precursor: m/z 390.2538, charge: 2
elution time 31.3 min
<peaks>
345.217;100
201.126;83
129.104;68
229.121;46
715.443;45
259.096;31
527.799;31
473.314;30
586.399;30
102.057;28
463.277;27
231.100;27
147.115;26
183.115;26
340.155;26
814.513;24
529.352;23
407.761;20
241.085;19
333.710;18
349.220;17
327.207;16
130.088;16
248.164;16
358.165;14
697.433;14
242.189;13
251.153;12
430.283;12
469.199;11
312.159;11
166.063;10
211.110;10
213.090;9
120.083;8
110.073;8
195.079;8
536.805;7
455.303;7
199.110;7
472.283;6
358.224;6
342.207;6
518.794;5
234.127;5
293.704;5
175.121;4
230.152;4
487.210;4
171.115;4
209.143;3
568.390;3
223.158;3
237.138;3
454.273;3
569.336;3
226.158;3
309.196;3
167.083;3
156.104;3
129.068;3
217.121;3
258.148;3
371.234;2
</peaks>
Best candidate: IHVAAIR
Estimated confidence: 90%
Not ruled out: n/a
Chemical formula: C35H62N12O8; Calculated monoisotopic mass: 778.4814 Da; Share of listed intensity explained: 8%; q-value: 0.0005
Assignments:
| m/z | ion |
|---|---|
| 529.352 | y5 |
| 333.710 | y6(2+) |
| 251.153 | b2 |
| 430.283 | y4 |
| 110.073 | H immonium |
| 175.121 | y1 |
| 223.158 | a2 |
Probable second peptide in the scan: VEEVELKPTK [z=3] - y1 147.115, b2 229.121, y2 248.164, y3 345.217, b3 358.165, y4 473.314, y5 586.399, y6 715.443, y7 814.513

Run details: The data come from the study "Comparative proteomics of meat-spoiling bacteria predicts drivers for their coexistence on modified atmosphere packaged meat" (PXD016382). Experimental condition: material: bacterial cells; medium: meat simulation medium; time: exponential growth phase. Enzyme: trypsin. Recorded with HCD fragmentation (instrument: Q Exactive HF-X).